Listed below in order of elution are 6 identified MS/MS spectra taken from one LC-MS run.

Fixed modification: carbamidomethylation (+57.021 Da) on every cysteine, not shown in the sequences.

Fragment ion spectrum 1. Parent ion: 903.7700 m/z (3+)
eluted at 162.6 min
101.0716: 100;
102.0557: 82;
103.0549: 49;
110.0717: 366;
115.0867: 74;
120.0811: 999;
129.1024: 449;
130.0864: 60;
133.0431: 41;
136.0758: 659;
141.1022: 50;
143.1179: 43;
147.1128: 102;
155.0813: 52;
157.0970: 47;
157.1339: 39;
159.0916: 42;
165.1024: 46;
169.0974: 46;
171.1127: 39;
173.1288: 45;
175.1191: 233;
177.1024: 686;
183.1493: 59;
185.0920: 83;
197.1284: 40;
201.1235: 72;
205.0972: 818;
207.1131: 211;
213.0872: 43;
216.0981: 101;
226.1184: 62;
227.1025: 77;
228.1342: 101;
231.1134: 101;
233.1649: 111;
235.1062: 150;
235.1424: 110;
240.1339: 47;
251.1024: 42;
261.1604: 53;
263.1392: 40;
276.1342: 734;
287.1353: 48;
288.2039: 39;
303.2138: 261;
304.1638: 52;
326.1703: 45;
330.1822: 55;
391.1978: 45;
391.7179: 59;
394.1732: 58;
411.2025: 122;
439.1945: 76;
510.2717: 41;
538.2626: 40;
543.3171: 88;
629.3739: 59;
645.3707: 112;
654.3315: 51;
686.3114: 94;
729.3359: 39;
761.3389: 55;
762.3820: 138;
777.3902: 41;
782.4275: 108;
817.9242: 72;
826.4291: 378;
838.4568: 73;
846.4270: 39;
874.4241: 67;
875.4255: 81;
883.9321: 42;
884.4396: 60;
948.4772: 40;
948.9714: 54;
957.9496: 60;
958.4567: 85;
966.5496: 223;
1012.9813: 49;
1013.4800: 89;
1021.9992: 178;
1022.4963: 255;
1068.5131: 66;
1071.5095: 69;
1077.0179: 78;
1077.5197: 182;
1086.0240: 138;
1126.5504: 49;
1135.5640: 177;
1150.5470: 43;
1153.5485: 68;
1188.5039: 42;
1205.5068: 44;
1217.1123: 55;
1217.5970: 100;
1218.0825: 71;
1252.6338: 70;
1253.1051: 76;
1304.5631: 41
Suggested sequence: GFAYVQFEDVRDAEDALHNLDRK with an M+1 precursor
Match confidence: fairly confident, 90%
Monoisotopic mass: 2707.2990 Da; Order not fixed by the main ion series: F7-D9, V10-D15, A16-L17, N19-D21
Assigned peaks:
- Imm-Q, 101.0716
- Imm-E, 102.0557
- Imm-H, 110.0717
- Imm-F, 120.0811
- y1-H2O, 129.1024
- y1-NH3, 130.0864
- Imm-Y, 136.0758
- y1, 147.1128
- a2, 177.1024
- b2, 205.0972
- AY-CO internal, 207.1131
- VQ internal, 228.1342
- AY internal, 235.1062
- YV-CO internal, 235.1424
- YV internal, 263.1392
- b3, 276.1342
- y2, 303.2138
- YVQ internal, 391.1978
- y6(2+), 391.7179
- a4, 411.2025
- b4, 439.1945
- a5, 510.2717
- b5, 538.2626
- y5, 645.3707
- y6, 782.4275
- y14-NH3(2+), 817.9242
- y14(2+), 826.4291
- y15-NH3(2+), 875.4255
- y22(3+), 884.4396
- y8, 966.5496
- y17-NH3(2+), 1013.4800
- y17(2+), 1021.9992
- y17(2+)+i, 1022.4963
- y18-H2O(2+), 1077.0179
- y18-NH3(2+), 1077.5197
- y18(2+), 1086.0240
- y19-H2O(2+), 1126.5504
- y19(2+), 1135.5640

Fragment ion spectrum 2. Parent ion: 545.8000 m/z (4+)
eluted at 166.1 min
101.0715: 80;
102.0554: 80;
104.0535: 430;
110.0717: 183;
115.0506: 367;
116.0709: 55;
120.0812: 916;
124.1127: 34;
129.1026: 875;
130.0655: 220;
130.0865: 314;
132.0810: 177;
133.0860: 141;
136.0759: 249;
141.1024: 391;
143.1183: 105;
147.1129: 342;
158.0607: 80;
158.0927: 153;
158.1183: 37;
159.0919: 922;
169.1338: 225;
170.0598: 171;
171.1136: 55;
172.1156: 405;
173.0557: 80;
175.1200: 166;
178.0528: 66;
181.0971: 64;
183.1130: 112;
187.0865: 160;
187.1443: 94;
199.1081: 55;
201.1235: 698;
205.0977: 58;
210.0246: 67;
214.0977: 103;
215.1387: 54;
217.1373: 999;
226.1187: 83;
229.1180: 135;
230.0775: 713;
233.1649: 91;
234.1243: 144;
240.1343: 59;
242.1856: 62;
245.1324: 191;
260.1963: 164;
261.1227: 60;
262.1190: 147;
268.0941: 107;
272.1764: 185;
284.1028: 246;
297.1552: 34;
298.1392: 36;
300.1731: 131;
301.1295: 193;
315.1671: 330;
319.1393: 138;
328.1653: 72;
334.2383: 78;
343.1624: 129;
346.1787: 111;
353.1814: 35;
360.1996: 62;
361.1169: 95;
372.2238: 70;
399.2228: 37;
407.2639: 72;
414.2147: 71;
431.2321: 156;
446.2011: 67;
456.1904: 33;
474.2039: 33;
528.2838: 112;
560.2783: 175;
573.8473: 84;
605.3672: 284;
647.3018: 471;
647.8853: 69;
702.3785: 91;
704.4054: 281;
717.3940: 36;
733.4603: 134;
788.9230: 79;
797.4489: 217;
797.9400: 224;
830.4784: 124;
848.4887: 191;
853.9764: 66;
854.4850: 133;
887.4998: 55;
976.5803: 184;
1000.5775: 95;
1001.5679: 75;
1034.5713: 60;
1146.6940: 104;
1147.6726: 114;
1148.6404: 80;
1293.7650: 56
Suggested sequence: GGDIMLWNFGIKDKPTFIK
Match confidence: fairly confident, 90%
Monoisotopic mass: 2179.1500 Da; Precursor mass error: +9.6 ppm; Order not fixed by the main ion series: G10-I11, P15-T16
Assigned peaks:
- Imm-M, 104.0535
- b2, 115.0506
- Imm-F, 120.0812
- y1-H2O, 129.1026
- y1-NH3, 130.0865
- y1, 147.1129
- Imm-W, 159.0919
- b3, 230.0775
- y2-H2O, 242.1856
- y2, 260.1963
- a4, 315.1671
- NFG internal, 319.1393
- PTF-H2O internal, 328.1653
- b4, 343.1624
- PTF internal, 346.1787
- KDK internal, 372.2238
- y3, 407.2639
- LWN internal, 414.2147
- b5-H2O, 456.1904
- b5, 474.2039
- y10(2+), 573.8473
- y5, 605.3672
- y12(2+), 704.4054
- y6, 733.4603
- y13-NH3(2+), 788.9230
- y13(2+), 797.4489
- y7-H2O, 830.4784
- y7, 848.4887
- y14(2+), 853.9764
- y14(2+)+i, 854.4850
- y8, 976.5803
- y10, 1146.6940
- y11, 1293.7650

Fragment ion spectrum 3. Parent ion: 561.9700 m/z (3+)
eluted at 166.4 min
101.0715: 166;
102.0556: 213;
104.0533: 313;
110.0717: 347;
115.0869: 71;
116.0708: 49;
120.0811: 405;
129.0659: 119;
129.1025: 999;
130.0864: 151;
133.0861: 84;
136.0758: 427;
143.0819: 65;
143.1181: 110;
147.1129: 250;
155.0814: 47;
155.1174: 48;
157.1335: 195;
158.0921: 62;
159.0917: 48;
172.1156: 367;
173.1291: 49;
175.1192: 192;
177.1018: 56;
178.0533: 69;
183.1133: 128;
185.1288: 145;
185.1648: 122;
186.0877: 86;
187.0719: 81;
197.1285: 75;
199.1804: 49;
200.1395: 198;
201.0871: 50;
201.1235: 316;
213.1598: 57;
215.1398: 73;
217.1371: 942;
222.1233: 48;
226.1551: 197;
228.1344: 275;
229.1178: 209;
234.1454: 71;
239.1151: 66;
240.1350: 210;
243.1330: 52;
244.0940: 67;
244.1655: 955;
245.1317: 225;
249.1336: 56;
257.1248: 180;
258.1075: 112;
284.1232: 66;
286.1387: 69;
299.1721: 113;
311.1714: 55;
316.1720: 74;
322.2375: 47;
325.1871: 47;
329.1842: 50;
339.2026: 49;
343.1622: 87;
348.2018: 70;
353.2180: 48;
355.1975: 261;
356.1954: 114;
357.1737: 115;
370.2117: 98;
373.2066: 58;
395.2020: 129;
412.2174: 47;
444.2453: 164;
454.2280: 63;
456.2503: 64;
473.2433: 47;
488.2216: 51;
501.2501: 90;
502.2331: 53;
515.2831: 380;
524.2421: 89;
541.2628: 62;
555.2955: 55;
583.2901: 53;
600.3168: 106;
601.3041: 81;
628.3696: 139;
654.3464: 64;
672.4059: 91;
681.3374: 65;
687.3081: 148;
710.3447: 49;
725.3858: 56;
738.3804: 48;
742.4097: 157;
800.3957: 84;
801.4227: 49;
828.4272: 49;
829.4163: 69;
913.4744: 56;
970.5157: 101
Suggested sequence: MIAGQ(deam)VLDINLAAEPK
Match confidence: fairly confident, 95%
Monoisotopic mass: 1682.8913 Da; Precursor mass error: -1.9 ppm; Order not fixed by the main ion series: M1-I2, G4-Q5
Assigned peaks:
- Imm-E, 102.0556
- Imm-M, 104.0533
- y1-H2O, 129.1025
- y1-NH3, 130.0864
- y1, 147.1129
- a2, 217.1371
- y2-H2O, 226.1551
- y2, 244.1655
- b2, 245.1317
- AGQ(deam) internal, 258.1075
- GQ(deam)V internal, 286.1387
- NLA internal, 299.1721
- b3, 316.1720
- DIN internal, 343.1622
- y3-H2O, 355.1975
- NLAA internal, 370.2117
- y3, 373.2066
- y4, 444.2453
- b5, 502.2331
- y5, 515.2831
- b6-H2O, 583.2901
- b6, 601.3041
- y6, 628.3696
- y7-NH3, 725.3858
- y7, 742.4097
- a8, 801.4227
- b8, 829.4163
- y9, 970.5157

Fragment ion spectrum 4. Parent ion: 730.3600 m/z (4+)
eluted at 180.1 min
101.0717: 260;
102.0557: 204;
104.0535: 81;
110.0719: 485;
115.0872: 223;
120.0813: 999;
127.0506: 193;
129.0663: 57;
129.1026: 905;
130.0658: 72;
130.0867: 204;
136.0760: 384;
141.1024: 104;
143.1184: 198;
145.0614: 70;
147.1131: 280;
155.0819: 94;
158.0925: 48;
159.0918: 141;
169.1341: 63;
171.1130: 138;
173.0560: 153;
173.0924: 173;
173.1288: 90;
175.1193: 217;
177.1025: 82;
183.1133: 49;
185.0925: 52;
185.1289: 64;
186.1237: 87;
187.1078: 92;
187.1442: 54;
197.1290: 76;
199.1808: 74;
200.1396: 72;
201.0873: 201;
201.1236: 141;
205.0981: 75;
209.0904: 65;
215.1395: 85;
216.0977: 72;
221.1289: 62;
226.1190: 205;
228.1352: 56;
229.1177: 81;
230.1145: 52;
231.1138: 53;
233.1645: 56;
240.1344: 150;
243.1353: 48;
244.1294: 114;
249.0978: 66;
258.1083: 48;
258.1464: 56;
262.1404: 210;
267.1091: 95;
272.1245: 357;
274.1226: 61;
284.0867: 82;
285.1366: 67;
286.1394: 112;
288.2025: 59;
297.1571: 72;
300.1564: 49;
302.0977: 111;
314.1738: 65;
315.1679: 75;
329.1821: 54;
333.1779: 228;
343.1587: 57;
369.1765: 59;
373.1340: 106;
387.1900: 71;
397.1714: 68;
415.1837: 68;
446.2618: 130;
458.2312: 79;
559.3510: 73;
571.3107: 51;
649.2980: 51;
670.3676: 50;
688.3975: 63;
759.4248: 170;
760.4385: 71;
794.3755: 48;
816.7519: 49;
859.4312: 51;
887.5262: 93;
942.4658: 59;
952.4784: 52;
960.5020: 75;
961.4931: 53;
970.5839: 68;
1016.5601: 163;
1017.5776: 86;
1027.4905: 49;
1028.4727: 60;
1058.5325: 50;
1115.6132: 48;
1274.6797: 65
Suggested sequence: GDVAEGDLIEHFSQFGTVEKAEIIADK
Match confidence: fairly confident, 90%
Monoisotopic mass: 2917.4345 Da; Precursor mass error: -8.1 ppm; Order not fixed by the main ion series: G1-D2, E5-E10, H11-T17
Assigned peaks:
- Imm-Q, 101.0717
- Imm-E, 102.0557
- Imm-H, 110.0719
- Imm-F, 120.0813
- y1-H2O, 129.1026
- y1-NH3, 130.0867
- a2, 145.0614
- y1, 147.1131
- b2, 173.0560
- GTV-H2O internal, 240.1344
- a3, 244.1294
- AEG internal, 258.1083
- GTV internal, 258.1464
- y2, 262.1404
- b3, 272.1245
- EGD-H2O internal, 284.0867
- DVA internal, 286.1394
- VAE internal, 300.1564
- EGD internal, 302.0977
- AEI internal, 314.1738
- y3-H2O, 315.1679
- EKA internal, 329.1821
- y3, 333.1779
- b4, 343.1587
- AEGD internal, 373.1340
- GTVE internal, 387.1900
- DVAE internal, 415.1837
- y4, 446.2618
- y5, 559.3510
- y6-H2O, 670.3676
- y6, 688.3975
- y7, 759.4248
- y23(3+), 859.4312
- y8, 887.5262
- y17(2+), 960.5020
- y9, 1016.5601
- y10, 1115.6132

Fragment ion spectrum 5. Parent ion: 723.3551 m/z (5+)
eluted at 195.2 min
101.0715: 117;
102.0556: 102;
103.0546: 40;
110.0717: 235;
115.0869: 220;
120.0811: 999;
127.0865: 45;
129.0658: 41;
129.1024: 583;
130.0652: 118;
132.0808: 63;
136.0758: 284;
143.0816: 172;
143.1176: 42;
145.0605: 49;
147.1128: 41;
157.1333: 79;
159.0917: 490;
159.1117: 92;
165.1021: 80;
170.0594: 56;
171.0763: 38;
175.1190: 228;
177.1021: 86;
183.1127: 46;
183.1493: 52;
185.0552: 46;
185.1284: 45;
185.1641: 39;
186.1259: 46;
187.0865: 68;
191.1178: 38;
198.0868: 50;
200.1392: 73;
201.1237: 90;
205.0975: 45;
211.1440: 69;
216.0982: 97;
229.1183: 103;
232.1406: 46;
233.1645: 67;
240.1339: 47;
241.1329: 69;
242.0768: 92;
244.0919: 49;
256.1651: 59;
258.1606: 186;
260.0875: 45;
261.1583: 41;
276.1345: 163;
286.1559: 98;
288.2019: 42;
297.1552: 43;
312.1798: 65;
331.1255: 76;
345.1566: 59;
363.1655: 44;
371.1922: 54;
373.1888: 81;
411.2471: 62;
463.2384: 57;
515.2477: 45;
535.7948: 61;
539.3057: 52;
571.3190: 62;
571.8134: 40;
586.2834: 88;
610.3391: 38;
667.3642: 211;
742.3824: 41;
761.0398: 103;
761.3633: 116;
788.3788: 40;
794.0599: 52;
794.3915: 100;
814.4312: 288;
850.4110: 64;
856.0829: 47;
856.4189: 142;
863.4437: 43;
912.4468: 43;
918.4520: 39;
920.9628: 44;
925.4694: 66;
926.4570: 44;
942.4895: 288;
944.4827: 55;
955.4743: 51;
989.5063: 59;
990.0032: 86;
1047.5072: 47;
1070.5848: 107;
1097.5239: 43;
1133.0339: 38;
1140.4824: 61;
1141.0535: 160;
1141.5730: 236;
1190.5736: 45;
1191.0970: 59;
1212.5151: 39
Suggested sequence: AALDSGAFQSVWVSTDHDEIENVAKQFGAQVHR
Match confidence: confident, 99%
Monoisotopic mass: 3611.7393 Da; Precursor mass error: -0.1 ppm; Order not fixed by the main ion series: S5-G6, F8-V11, T15-D16, E19-I20, E21-V23
Assigned peaks:
- Imm-Q, 101.0715
- Imm-E, 102.0556
- Imm-H, 110.0717
- a2, 115.0869
- Imm-F, 120.0811
- GA internal, 129.0658
- b2, 143.0816
- SG internal, 145.0605
- AL-CO internal, 157.1333
- Imm-W, 159.0917
- y1, 175.1190
- FG-CO internal, 177.1021
- AL internal, 185.1284
- QS-H2O internal, 198.0868
- AK internal, 200.1392
- LD-CO internal, 201.1237
- FG internal, 205.0975
- QS internal, 216.0982
- LD internal, 229.1183
- DSG-H2O internal, 242.0768
- EN internal, 244.0919
- b3, 256.1651
- VW-CO internal, 258.1606
- DSG internal, 260.0875
- FQ internal, 276.1345
- VW internal, 286.1559
- y2, 312.1798
- DSGA internal, 331.1255
- FQS-H2O internal, 345.1566
- FQS internal, 363.1655
- b4, 371.1922
- SVW internal, 373.1888
- y3, 411.2471
- y8-NH3(2+), 463.2384
- b6, 515.2477
- y9(2+), 535.7948
- y4, 539.3057
- y10(2+), 571.3190
- b7, 586.2834
- y5, 610.3391
- y6, 667.3642
- y13(2+), 742.3824
- y20(3+), 761.0398
- y21(3+), 794.0599
- y21(3+)+i, 794.3915
- y7, 814.4312
- y22(3+), 856.0829
- y22(3+)+i, 856.4189
- y15(2+), 863.4437
- y16-NH3(2+), 912.4468
- y16(2+), 920.9628
- y8-NH3, 925.4694
- y8, 942.4895
- y17(2+), 989.5063
- y17(2+)+i, 990.0032
- b11, 1047.5072
- y9, 1070.5848
- y19(2+), 1097.5239
- y20(2+), 1141.0535
- y21(2+), 1190.5736

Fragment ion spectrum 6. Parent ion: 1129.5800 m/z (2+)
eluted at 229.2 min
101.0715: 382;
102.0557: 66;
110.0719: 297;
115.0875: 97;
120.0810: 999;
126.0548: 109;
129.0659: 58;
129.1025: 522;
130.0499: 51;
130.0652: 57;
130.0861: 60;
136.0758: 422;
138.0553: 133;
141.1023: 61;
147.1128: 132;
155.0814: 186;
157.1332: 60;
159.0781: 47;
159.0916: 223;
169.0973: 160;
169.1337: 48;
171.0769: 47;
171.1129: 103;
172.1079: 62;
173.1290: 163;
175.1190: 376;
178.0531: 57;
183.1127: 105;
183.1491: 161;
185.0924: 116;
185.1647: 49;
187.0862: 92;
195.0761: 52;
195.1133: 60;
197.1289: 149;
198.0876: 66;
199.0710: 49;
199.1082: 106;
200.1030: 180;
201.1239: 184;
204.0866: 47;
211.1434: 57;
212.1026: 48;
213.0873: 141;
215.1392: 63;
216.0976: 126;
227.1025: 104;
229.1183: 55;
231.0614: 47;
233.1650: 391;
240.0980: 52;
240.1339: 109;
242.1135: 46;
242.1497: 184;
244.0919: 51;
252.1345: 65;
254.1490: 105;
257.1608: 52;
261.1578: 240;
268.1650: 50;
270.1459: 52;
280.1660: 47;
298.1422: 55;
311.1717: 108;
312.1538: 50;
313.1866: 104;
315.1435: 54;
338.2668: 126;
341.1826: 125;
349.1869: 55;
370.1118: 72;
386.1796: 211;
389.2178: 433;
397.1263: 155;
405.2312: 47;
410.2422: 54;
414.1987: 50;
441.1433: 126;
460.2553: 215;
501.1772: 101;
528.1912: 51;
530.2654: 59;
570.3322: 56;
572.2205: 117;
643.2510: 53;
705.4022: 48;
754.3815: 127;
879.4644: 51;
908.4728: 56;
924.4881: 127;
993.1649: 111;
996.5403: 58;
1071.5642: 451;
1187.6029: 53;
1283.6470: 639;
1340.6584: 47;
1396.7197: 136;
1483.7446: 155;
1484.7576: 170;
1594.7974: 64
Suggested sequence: FIQAWQSLPDFGISYVMVR with an M+1 precursor
Match confidence: fairly confident, 90%
Monoisotopic mass: 2256.1401 Da; Order not fixed by the main ion series: F1-I2, W5-Q6, D10-F11, G12-I13, S14-V16, M17-V18
Assigned peaks:
- Imm-Q, 101.0715
- Imm-F, 120.0810
- Imm-Y, 136.0758
- Imm-W, 159.0916
- y1, 175.1190
- a2, 233.1650
- y2-NH3, 257.1608
- b2, 261.1578
- IQA internal, 313.1866
- QAW internal, 386.1796
- b3, 389.2178
- y3, 405.2312
- b4, 460.2553
- y6, 754.3815
- y8, 924.4881
- b9, 1071.5642
- y11, 1283.6470
- y12, 1396.7197
- y13, 1483.7446
- y13+i, 1484.7576
- y14-NH3, 1594.7974

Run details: The material is from Homo sapiens. The study maps proteome changes in primary human peripheral blood mononuclear cells upon inflammatory stimulation and the counter-regulation by dexamethasone. This dataset holds the nuclear protein fraction of inflammation-stimulated cells from three donors, each split into four parts measured in duplicate. Digestion: trypsin. How were the ions fragmented? By HCD.